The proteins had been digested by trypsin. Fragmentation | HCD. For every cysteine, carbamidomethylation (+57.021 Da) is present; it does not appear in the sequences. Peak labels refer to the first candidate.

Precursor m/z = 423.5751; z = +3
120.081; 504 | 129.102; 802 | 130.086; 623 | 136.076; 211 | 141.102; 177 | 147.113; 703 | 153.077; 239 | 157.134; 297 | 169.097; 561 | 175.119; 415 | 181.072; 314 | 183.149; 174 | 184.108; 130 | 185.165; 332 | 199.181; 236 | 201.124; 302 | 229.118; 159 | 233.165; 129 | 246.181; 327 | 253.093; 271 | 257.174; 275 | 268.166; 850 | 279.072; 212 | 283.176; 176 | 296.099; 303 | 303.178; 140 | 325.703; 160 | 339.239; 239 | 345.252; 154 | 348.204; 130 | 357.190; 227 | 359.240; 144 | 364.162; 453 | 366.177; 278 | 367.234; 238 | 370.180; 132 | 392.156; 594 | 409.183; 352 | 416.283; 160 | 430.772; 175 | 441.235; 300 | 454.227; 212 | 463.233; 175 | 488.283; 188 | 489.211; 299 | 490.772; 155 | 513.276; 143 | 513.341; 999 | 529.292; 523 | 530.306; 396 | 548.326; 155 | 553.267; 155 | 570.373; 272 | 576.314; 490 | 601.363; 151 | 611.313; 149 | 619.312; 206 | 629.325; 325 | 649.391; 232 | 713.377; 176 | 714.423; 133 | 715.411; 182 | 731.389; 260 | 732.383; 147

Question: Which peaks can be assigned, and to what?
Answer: 147.113 -> y1 | 246.181 -> y2 | 345.252 -> y3 | 416.283 -> y4 | 513.341 -> y5 | 257.174 -> y5++ | 325.703 -> y6++ | 430.772 -> y8++ | 181.072 -> b1 | 296.099 -> b2 | 409.183 -> b3 | 129.102 -> y1-H2O | 130.086 -> y1-NH3 | 153.077 -> a1 | 268.166 -> internal PAV | 348.204 -> internal PLH | 367.234 -> internal PAVV

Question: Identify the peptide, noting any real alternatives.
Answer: (carb)-HDLPLHPAVVK [99%]

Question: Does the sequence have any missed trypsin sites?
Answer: No missed cleavages.

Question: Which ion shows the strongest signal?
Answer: The peak at m/z 513.341 belongs to y5, i.e. the last 5 residues (PAVVK), charge 1+.

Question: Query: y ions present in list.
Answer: y1, y2, y3, y4, y5, y6 and y8.

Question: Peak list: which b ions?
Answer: b1, b2 and b3.